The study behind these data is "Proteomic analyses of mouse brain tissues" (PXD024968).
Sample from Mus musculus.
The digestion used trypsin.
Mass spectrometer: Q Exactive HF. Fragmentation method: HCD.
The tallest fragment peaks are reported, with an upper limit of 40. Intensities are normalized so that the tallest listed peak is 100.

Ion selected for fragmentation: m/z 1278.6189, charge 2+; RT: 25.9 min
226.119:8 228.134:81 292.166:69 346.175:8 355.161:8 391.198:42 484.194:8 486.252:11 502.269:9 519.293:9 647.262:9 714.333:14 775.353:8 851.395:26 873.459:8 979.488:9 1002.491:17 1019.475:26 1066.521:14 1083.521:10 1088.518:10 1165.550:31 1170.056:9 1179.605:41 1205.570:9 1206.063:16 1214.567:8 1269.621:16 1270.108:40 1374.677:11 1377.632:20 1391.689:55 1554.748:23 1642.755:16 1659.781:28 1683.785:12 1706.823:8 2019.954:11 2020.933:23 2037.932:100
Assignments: 486.252 (y4); 714.333 (y6); 851.395 (y7); 979.488 (y8); 1066.521 (y9); 1179.605 (y10); 1391.689 (y12); 1554.748 (y13); 1683.785 (y14); 2037.932 (y17); 1019.475 (y17^2+); 1083.521 (y18^2+); 228.134 (b2); 391.198 (b3); 519.293 (b4); 1002.491 (b8); 1165.550 (b9); 1377.632 (b11); 1170.056 (b19^2+); 1205.570 (b20^2+); 2019.954 (y17-H2O); 2020.933 (y17-NH3); 502.269 (b4-NH3); 1269.621 (precursor-H2O^2+); 1270.108 (precursor-NH3^2+); 226.119 (internal PQ); 292.166 (internal YK); 355.161 (internal PQE); 1206.063 (b20^2+ isotope)
Sequences that fit: {"LNYKPQEEYPDLSKHNNHMAK": "almost certain"}
Modifications: none; Mass error: +0.2 ppm; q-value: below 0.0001; Residues whose order the peaks leave open: L1-N2, P5-E7, P10-D11, H18-M19